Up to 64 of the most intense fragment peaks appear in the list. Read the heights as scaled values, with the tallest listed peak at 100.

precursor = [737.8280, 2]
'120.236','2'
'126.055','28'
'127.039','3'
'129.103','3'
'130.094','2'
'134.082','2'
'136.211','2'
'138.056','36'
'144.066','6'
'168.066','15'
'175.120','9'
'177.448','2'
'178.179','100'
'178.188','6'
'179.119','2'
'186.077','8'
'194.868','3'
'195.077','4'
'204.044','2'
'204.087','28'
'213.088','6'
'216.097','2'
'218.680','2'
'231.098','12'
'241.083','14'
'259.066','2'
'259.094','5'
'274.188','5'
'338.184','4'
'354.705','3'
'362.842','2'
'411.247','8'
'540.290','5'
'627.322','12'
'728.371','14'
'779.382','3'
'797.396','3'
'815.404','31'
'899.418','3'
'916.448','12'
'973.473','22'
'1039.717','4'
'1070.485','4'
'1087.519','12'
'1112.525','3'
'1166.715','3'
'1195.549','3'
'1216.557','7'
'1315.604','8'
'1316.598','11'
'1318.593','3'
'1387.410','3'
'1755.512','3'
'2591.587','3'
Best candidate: EEENGTSTSEHVR
P(correct): 99%
Alternative assignments: -
Molecular formula: C57H91N19O27
Calculated monoisotopic mass: 1473.6332 Da
Mass error: +5.6 ppm
Intensity explained: 35%
Bonds covered: 11 of 12
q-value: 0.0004
Source protein: Ral GTPase-activating protein subunit alpha-1 (Ralgapa1, Q6GYP7)
Species: Mus musculus
Order not shown by the fragments: none
Peaks accounted for:
'120.236','2' unassigned
'126.055','28' unassigned
'127.039','3' unassigned
'129.103','3' unassigned
'130.094','2' unassigned
'134.082','2' unassigned
'136.211','2' unassigned
'138.056','36' unassigned
'144.066','6' unassigned
'168.066','15' unassigned
'175.120','9' y1
'177.448','2' unassigned
'178.179','100' unassigned
'178.188','6' unassigned
'179.119','2' unassigned
'186.077','8' unassigned
'194.868','3' unassigned
'195.077','4' unassigned
'204.044','2' unassigned
'204.087','28' unassigned
'213.088','6' unassigned
'216.097','2' unassigned
'218.680','2' unassigned
'231.098','12' a2
'241.083','14' b2-18
'259.066','2' unassigned
'259.094','5' b2
'274.188','5' y2
'338.184','4' unassigned
'354.705','3' unassigned
'362.842','2' unassigned
'411.247','8' y3
'540.290','5' y4
'627.322','12' y5
'728.371','14' y6
'779.382','3' unassigned
'797.396','3' y7-18
'815.404','31' y7
'899.418','3' y8-17
'916.448','12' y8
'973.473','22' y9
'1039.717','4' unassigned
'1070.485','4' y10-17
'1087.519','12' y10
'1112.525','3' unassigned
'1166.715','3' unassigned
'1195.549','3' unassigned
'1216.557','7' y11
'1315.604','8' unassigned
'1316.598','11' unassigned
'1318.593','3' unassigned
'1387.410','3' unassigned
'1755.512','3' unassigned
'2591.587','3' unassigned

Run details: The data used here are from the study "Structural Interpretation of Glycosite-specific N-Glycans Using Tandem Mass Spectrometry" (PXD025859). Sample details: organism: Mus musculus; material: brain; treatment: fucosidase. The proteins had been digested by trypsin. The peptide ions were fragmented by HCD; the mass spectrometer was Orbitrap Fusion Lumos.